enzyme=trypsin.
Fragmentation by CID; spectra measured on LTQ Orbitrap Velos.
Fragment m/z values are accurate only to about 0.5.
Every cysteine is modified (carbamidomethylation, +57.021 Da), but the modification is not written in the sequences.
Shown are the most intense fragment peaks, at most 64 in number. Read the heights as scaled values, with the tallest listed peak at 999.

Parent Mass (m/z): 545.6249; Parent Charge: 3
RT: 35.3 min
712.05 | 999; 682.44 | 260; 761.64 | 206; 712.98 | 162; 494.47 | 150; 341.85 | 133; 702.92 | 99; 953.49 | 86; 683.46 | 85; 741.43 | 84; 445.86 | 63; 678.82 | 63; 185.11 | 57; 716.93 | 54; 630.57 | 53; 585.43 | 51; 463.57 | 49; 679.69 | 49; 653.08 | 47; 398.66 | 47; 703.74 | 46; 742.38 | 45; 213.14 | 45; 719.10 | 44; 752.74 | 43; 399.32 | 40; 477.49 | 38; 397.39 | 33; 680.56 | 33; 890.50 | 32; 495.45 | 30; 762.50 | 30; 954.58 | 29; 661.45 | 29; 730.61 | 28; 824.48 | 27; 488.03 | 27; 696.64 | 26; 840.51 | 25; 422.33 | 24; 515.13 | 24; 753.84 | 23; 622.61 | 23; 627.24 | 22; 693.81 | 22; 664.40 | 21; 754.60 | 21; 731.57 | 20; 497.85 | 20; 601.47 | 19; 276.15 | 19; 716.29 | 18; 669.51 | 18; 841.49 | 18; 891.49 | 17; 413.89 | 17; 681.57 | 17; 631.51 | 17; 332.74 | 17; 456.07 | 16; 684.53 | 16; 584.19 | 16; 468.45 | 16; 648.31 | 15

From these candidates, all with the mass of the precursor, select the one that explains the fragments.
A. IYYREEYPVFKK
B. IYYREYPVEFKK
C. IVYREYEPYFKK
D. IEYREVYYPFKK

Candidate C. Series b and y, matched ions: 5 for A, 6 for B, 14 for C and 8 for D.

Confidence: 99%
Explained peaks: 422.33 -> y3, 585.43 -> y4, 682.44 -> y5, 341.85 -> y5²⁺, 630.57 -> y9²⁺, 712.05 -> y10²⁺, 761.64 -> y11²⁺, 213.14 -> b2, 661.45 -> b5, 824.48 -> b6, 953.49 -> b7, 477.49 -> b7²⁺, 664.40 -> y5-H2O, 702.92 -> y10-H2O²⁺, 185.11 -> a2, 683.46 -> y5 13C, 954.58 -> b7 13C